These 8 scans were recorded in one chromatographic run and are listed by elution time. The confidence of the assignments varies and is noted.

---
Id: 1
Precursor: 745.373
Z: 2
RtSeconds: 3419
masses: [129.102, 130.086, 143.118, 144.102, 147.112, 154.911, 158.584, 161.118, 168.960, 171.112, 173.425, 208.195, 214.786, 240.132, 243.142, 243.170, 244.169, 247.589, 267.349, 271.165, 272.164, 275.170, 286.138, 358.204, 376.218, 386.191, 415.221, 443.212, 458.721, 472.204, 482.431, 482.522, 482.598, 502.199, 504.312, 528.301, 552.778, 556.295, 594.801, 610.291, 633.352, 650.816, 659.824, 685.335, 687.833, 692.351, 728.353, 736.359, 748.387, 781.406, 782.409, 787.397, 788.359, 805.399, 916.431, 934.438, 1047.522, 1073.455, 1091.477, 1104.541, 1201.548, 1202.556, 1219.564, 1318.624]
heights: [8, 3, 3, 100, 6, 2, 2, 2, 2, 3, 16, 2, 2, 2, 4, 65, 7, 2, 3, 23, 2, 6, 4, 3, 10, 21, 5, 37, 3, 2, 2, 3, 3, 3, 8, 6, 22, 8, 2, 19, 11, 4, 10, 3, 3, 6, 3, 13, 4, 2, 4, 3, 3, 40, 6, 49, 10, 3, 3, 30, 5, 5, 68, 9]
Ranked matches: {"(fo)-IVDSLEGDEKTGAK": 0.90}
Taxon: Enterocloster hominis | Order taken from the database: I1-S4, G12-A13
Peak assignments: y9 = 934.438, y8 = 805.399, b4 = 443.212, precursor-H2O++ = 736.359, y6 = 633.352, y4 = 376.218, y10 = 1047.522, b5 = 556.295, y5 = 504.312, y1-H2O = 129.102, a5 = 528.301, y1 = 147.112, y9-H2O = 916.431, y3 = 275.170, y7 = 748.387, y9-H2O++ = 458.721, b6 = 685.335, y8-H2O = 787.397, y4-H2O = 358.204, y1-NH3 = 130.086

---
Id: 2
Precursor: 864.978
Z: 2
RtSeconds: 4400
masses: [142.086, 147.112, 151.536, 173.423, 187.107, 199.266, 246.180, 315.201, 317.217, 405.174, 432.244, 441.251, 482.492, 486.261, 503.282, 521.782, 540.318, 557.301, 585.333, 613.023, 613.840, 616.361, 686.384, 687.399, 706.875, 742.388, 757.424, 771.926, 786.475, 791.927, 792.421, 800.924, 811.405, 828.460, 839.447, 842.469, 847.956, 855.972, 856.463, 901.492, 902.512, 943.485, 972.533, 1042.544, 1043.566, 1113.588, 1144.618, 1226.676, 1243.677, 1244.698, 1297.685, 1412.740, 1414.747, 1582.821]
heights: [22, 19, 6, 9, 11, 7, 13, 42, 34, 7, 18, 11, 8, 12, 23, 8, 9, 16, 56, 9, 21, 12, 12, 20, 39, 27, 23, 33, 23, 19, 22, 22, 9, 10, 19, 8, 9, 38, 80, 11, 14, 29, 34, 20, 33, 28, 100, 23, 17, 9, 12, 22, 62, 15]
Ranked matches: {"K(cm)KGNVTAADVAIADAVK": 0.70}
Peak assignments: y12 = 1144.618, precursor-NH3++ = 856.463, y15 = 1414.747, b5 = 585.333, b2 = 315.201, b14++ = 706.875, precursor-H2O++ = 855.972, y3 = 317.217, y10 = 972.533, y16++ = 771.926, y11 = 1043.566, b9 = 943.485, b11 = 1113.588, b15++ = 742.388, y5 = 503.282, b7 = 757.424, y8 = 786.475, b12 = 1226.676, b16++ isotope = 792.421, b14 = 1412.740, b12++ = 613.840, y7 = 687.399, b10 = 1042.544, b16++ = 791.927, y1 = 147.112, y4 = 432.244, y13 = 1243.677, b11++ = 557.301, b16 = 1582.821, y2 = 246.180, b4 = 486.261, y6 = 616.361, b6 = 686.384, y9 = 901.492, b8 = 828.460, b10++ = 521.782

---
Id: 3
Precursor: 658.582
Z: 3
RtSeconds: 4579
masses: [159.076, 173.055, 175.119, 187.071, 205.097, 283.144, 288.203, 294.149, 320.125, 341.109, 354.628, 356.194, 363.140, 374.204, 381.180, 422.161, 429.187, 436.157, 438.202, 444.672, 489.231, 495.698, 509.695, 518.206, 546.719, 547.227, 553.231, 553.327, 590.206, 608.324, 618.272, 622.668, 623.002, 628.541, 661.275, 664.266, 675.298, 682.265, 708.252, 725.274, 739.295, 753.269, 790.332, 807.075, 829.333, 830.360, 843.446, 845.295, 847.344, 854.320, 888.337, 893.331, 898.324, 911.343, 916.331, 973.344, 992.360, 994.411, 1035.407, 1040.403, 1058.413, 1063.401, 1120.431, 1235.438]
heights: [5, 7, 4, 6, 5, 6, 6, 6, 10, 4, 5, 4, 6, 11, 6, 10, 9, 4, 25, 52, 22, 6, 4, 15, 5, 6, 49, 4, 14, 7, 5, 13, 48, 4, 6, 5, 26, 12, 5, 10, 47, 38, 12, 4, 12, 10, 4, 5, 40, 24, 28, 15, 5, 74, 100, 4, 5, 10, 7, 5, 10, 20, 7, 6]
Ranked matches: {"AGYHC[+58.0055]YYFGDGEDGSM[+15.9949]K": 0.90}
Taxon: Enterocloster citroniae
Peak assignments: b7 = 916.331, y9 = 911.343, y5 = 553.231, y7 = 739.295, y9-CH4SO = 847.344, b6 = 753.269, a7 = 888.337, y7-CH4SO = 675.298, y4 = 438.202, y8 = 854.320, y5-CH4SO = 489.231, b8 = 1063.401, y9-H2O = 893.331, b5 = 590.206, y4-CH4SO = 374.204, y10 = 1058.413, y10-CH4SO = 994.411, a6 = 725.274, int. FGD = 320.125, b4 = 429.187, b9 = 1120.431, a8 = 1035.407, int. GD = 173.055, int. GE = 187.071, y2 = 294.149, b10 = 1235.438, y3 = 381.180, y6-CH4SO = 618.272, b7-H2O = 898.324, y10-H2O = 1040.403, y6-H2O = 664.266, int. FG = 205.097, int. GE-CO = 159.076

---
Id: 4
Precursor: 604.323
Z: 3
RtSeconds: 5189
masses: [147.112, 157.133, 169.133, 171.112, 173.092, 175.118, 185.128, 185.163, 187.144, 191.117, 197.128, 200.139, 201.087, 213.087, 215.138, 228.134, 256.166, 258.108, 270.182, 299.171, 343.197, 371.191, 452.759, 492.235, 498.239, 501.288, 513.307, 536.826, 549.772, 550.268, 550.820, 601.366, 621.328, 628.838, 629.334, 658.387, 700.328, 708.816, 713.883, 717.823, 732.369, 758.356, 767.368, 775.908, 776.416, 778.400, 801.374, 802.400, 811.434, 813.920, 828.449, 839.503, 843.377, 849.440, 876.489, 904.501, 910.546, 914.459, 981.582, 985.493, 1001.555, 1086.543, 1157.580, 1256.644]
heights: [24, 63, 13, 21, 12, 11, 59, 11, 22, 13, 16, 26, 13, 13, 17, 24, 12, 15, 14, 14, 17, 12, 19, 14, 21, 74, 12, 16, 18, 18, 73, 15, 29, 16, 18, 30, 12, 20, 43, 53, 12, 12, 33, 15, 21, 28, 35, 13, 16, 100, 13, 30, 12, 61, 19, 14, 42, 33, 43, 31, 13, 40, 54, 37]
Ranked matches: {"IAAEGIVATALTDDHK(cm)K": 0.70}
Peak assignments: y15++ = 813.920, a2 = 157.133, y16++ = 849.440, b2 = 185.128, y10 = 1157.580, y13++ = 713.883, y9 = 1086.543, y11 = 1256.644, y6 = 801.374, y7 = 914.459, y8 = 985.493, y14++ = 778.400, y1 = 147.112, int. VATA = 343.197, int. AEG = 258.108, int. GIV = 270.182, b3 = 256.166, y5 = 700.328, int. AEGI = 371.191

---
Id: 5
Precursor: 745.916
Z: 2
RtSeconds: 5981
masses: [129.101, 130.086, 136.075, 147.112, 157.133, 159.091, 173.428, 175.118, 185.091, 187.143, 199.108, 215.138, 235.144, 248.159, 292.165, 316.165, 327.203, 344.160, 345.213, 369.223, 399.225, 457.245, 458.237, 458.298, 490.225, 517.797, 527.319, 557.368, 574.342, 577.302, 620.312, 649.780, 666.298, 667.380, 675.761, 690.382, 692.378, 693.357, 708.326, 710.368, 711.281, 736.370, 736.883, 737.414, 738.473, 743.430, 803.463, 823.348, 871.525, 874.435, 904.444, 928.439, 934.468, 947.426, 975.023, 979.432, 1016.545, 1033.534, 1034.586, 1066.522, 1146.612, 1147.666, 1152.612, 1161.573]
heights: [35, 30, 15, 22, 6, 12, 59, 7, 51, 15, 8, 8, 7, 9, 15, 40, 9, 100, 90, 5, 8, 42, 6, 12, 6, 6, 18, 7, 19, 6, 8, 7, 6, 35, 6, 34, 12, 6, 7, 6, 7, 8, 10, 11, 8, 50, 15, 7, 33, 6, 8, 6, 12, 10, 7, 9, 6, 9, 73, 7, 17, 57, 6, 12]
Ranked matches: no reliable match

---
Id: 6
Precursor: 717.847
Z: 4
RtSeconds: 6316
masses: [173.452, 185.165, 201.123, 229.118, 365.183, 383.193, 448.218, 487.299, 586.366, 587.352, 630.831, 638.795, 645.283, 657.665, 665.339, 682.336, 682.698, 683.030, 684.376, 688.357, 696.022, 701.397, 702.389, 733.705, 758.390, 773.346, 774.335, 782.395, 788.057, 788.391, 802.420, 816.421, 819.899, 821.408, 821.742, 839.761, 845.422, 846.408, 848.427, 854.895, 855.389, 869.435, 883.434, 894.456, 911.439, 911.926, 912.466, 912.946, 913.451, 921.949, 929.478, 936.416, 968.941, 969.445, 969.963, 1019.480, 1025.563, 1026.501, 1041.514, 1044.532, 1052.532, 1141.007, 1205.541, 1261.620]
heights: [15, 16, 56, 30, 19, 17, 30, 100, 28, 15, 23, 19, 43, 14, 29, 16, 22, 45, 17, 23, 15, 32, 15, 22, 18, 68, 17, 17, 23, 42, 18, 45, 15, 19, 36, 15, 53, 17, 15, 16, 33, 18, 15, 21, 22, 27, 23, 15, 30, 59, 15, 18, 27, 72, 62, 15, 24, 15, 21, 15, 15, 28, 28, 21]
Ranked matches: {"GKFDPPLNHGQEDTDGLDLDDVGALAR with an M+3 precursor": 0.70, "GKFDPPLN(deam)HGQEDTDGLDLDDVGALAR with an M+2 precursor": 0.15}
Deamidation and a 13C precursor both add about 1 Da.
Peak assignments for the first candidate: y5 = 487.299, b18++ isotope = 969.445, y8 = 816.421, b16++ isotope = 855.389, y7 = 701.397, b4 = 448.218, y13++ = 665.339, y6 = 586.366, b18++ = 968.941, y9-NH3 = 912.466, b17++ = 911.439, b8 = 869.435, y7-NH3 = 684.376, b16++ = 854.895, y10 = 1044.532

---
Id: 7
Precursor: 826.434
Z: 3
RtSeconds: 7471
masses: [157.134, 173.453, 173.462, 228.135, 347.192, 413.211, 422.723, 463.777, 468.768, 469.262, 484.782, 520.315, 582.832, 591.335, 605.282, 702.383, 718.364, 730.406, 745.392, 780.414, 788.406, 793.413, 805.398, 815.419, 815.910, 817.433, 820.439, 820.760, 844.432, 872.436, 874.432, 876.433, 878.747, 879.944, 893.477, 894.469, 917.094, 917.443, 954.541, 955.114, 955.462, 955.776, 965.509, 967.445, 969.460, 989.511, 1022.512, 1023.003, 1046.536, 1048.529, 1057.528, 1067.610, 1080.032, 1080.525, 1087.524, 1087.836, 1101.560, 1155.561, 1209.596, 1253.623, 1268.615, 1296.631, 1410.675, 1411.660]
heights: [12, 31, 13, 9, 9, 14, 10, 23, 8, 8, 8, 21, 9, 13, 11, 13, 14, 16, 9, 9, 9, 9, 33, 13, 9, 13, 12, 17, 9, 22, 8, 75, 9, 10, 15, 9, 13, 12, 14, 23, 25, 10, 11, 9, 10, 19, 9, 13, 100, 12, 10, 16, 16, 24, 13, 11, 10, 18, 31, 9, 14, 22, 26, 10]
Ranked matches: {"(fo)-RIDKINSVLNSYGIASIEEAEK": 0.60, "RIDKINS(fo)VLNSYGIASIEEAEK": 0.10, "RIDK(fo)INSVLNSYGIASIEEAEK": 0.05}
Localization is not certain.
Peak assignments for the first candidate: y10 = 1046.536, y8 = 876.433, y7 = 805.398, y11 = 1209.596, y13 = 1410.675, y12 = 1296.631, y9 = 989.511, precursor-NH3+++ = 820.760, b9 = 1067.610, b8 = 954.541, y6 = 718.364, b3 = 413.211, b10++ = 591.335, precursor-H2O+++ = 820.439, y5 = 605.282, b19-NH3++ = 1057.528, b20++ = 1101.560, y3 = 347.192, int. IN = 228.135, b10-NH3++ = 582.832, b8-H2O++ = 468.768, b8-NH3++ = 469.262

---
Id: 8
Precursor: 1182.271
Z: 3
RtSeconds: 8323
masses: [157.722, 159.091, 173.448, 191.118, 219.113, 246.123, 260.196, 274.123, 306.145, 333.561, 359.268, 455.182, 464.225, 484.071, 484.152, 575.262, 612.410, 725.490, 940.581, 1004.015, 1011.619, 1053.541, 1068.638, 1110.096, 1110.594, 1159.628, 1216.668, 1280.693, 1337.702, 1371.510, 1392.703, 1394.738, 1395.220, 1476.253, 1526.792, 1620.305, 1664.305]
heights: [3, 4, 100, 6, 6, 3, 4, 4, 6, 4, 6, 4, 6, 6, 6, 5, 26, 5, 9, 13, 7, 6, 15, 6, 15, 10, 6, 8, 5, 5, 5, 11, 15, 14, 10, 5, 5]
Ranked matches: {"FASWTYNDQLVLVRNDDYFQGASQLPGVVIK with an M+1 precursor": 0.99}
Order taken from the database: F1-A2, D8-L10, R14-Q20, S23-Q24, P26-V28, I30-K31
Peak assignments: y6 = 612.410, y20++ isotope = 1110.594, y11 = 1068.638, y26++ = 1476.253, y18++ = 1004.015, y25++ = 1394.738, y21++ = 1159.628, y27++ = 1526.792, y9 = 940.581, y10 = 1011.619, y3 = 359.268, y20++ = 1110.096, y19++ = 1053.541, b2 = 219.113, b3 = 306.145, a2 = 191.118, y7 = 725.490, y24++ = 1337.702, b5-H2O = 575.262, imm. W = 159.091, y2 = 260.196

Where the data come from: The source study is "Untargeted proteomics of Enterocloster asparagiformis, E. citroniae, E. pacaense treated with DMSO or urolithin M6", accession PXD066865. Experimental condition: material: cell lysate; treatment: vehicle (DMSO); time: 4 h. Digest: trypsin. Source instrument: Orbitrap Fusion.